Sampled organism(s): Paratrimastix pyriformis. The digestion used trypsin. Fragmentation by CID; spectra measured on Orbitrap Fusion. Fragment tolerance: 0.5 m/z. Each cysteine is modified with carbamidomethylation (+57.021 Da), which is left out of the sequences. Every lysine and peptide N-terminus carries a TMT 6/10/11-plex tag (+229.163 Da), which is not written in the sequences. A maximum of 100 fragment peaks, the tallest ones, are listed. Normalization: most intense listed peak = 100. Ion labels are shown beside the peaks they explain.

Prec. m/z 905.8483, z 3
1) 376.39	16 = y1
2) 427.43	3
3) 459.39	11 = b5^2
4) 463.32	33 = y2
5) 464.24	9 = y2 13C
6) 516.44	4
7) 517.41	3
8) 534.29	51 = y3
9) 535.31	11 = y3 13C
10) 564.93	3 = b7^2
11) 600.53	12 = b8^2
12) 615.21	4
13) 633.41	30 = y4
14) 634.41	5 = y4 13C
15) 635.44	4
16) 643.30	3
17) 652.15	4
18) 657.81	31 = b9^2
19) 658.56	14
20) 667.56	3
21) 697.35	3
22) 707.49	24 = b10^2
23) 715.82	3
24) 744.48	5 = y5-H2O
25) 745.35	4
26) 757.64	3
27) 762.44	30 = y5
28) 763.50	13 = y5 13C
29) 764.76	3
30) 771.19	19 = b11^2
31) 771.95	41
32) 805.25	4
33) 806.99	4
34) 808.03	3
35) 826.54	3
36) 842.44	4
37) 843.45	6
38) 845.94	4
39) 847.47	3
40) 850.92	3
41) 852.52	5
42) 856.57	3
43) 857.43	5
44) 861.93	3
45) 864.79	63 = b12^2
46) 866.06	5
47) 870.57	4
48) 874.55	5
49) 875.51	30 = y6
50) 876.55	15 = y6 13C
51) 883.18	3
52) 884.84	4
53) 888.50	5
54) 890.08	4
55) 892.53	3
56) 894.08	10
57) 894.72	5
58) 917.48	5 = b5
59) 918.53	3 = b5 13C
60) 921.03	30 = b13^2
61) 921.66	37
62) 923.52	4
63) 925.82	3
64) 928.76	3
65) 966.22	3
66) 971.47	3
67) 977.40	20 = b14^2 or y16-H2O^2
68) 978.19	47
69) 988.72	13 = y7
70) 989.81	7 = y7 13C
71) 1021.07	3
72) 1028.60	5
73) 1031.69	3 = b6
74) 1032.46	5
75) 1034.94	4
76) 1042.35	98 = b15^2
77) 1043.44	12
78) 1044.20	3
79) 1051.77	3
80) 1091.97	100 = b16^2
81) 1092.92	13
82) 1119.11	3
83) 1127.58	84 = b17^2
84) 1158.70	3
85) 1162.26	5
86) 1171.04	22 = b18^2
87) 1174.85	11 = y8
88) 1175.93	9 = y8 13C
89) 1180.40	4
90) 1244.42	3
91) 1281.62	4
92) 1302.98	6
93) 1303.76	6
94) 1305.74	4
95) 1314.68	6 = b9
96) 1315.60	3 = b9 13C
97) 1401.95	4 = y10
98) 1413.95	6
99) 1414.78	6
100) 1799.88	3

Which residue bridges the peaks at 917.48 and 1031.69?
The gap amounts to 114.21; the matching residue is asparagine (N) at residue mass 114.04.

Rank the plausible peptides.
KASGDNPADVQWLLEVASK (prob. 0.99)

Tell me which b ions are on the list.
b5, b6, b7, b8, b9, b10, b11, b12, b13, b15, b16, b17 and b18.

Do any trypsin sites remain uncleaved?
1, C-terminal to K1.

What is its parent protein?
NEDD8-activating enzyme E1 catalytic subunit (PAPYR_10570, A0ABQ8U9H5), residues 237 to 255.

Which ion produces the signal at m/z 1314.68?
Peak at m/z 1314.68, assigned b9: the first 9 residues (KASGDNPAD), charge 1+.